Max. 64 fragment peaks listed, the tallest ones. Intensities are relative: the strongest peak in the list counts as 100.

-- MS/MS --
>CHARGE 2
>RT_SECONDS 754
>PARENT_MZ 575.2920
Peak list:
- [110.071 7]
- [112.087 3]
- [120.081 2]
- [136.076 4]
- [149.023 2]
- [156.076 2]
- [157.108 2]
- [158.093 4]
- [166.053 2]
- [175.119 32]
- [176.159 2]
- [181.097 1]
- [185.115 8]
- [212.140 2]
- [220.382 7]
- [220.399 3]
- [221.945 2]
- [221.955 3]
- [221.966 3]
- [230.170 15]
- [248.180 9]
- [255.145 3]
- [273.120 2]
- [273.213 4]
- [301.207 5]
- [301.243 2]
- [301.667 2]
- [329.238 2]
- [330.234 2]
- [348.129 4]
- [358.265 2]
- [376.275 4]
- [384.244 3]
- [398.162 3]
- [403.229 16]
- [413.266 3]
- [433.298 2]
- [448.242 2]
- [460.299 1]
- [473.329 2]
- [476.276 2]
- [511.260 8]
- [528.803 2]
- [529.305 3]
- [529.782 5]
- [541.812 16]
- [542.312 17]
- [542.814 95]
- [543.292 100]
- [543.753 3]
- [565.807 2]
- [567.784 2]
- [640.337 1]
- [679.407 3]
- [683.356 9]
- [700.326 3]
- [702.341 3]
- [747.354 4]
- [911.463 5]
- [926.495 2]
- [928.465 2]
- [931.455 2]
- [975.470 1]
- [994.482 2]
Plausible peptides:
1. [+229.1629]-AM[+15.9949]PSDIDR (0.95)
Mods: a TMT 6/10/11-plex tag on the N-terminus and oxidation on M2
Chemical formula: C44[13C]4H81N12[15N]O17S
Calculated mass: 1148.5699 Da
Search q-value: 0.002
Source protein: 2-isopropylmalate synthase (leuA, A0A6P1ZK87)
Precursor neutral mass: 1148.569 Da
Identified fragments:
imm(R-NH3)	112.087
y(1)-H2O	157.108
y(1)-NH3	158.093
y(1)	175.119
intact tag	230.170
y(2)-NH3	273.120
a(1)	273.213
b(1)	301.207
b(2)-CH4SO	384.244
y(3)	403.229
b(2)	448.242
parent-CH4SO++	543.292
b(5)-CH4SO	683.356
y(6)	702.341
b(5)	747.354
b(7)-CH4SO	911.463
b(7)	975.470

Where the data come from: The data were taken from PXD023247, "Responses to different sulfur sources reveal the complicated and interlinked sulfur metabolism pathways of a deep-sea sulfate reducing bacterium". Species of origin: Oceanidesulfovibrio marinus. Experimental condition: run type: fraction series; strain: CS1; material: cells. Digestion: trypsin. How were the spectra acquired? On Q Exactive Plus, using HCD.